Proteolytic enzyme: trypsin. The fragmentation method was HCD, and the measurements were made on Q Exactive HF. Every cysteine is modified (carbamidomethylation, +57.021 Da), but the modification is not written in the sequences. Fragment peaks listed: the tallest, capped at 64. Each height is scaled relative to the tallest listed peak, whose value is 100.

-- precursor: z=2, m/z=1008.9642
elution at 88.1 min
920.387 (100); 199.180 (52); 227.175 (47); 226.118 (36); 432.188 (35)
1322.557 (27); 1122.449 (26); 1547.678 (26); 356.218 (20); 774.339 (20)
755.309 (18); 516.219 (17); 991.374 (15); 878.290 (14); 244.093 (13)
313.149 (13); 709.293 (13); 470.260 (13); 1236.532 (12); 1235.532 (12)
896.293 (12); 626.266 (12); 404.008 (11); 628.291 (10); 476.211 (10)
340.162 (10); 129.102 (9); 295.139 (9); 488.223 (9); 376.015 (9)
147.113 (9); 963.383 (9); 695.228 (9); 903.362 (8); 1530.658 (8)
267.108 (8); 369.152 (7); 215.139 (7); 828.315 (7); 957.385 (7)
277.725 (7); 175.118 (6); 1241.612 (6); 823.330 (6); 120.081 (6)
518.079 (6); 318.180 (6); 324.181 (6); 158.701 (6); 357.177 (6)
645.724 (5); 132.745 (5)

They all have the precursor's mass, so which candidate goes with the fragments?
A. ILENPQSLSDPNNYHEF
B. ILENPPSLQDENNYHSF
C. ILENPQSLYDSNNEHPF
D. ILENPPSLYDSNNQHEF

A.

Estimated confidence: almost certain
Fragment matches: immonium F (120.081), a2 (199.180), PQ internal (226.118), b2 (227.175), EN internal (244.093), HE internal (267.108), PQS-H2O internal (295.139), PQS internal (313.149), NPQ internal (340.162), b3 (356.218), LEN internal (357.177), y3 (432.188), b4 (470.260), PNNYH internal (626.266), PQSLSD internal (628.291), y5 (709.293), PNNYHE internal (755.309), y13²⁺ (774.339), y6 (823.330), y7-NH3 (903.362), y7 (920.387), y9 (1122.449), y10 (1235.532), y10 iso1 (1236.532), y11 (1322.557), y13-NH3 (1530.658), y13 (1547.678)